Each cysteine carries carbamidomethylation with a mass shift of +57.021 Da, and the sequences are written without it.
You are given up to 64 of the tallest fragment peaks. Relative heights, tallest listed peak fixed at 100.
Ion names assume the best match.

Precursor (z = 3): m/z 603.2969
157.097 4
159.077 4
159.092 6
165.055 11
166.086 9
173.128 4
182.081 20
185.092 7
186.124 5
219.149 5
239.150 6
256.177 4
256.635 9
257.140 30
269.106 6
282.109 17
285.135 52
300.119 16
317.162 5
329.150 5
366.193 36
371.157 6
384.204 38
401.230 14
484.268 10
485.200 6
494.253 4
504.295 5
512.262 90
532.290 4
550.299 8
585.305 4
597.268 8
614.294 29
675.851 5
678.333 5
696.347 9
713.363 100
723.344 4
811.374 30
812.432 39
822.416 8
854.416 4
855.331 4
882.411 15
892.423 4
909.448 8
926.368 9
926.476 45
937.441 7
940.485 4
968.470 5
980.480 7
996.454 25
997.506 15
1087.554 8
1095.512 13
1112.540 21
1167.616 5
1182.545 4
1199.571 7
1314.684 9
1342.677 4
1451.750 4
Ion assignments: 157.097 is internal-PS-CO | 182.081 is y1+ | 185.092 is internal-PS | 256.177 is internal-VR | 256.635 is b4++ | 257.140 is a2+ | 282.109 is internal-PSD-H2O | 285.135 is b2+ | 300.119 is internal-PSD | 329.150 is y2+ | 366.193 is b3-H2O+ | 371.157 is internal-PSDA | 384.204 is b3+ | 484.268 is a4+ | 485.200 is internal-PSDAN | 494.253 is b4-H2O+ | 512.262 is b4+ | 532.290 is internal-VREF | 597.268 is y4-NH3+ | 614.294 is y4+ | 675.851 is b12++ | 678.333 is b6-H2O+ | 696.347 is b6+ | 713.363 is y5+ | 811.374 is b7+ | 812.432 is y6+ | 854.416 is a8+ | 882.411 is b8+ | 909.448 is y7-NH3+ | 926.476 is y7+ | 980.480 is y8-NH3+ | 996.454 is b9+ | 997.506 is y8+ | 1112.540 is y9+ | 1182.545 is y10-NH3+ | 1199.571 is y10+
Putative IDs:
- HFVQPSDANVVREFY	0.99
Modified residues: none; Molecular formula: C83H118N22O24; Calculated monoisotopic mass: 1806.8689 Da; Error: -0.0 ppm; Intensity explained: 80%; Protein: Translocon-associated protein subunit alpha (trap-1, Q95XT5); Residues: 54-68; Precursor neutral mass: 1806.869 Da; Order taken from the database: H1-F2

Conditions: Sample organism: Caenorhabditis elegans. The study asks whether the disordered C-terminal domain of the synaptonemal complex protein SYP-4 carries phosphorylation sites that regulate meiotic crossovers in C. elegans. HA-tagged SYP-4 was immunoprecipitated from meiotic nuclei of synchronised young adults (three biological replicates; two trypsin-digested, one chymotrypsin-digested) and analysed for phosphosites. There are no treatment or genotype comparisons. Protease: chymotrypsin.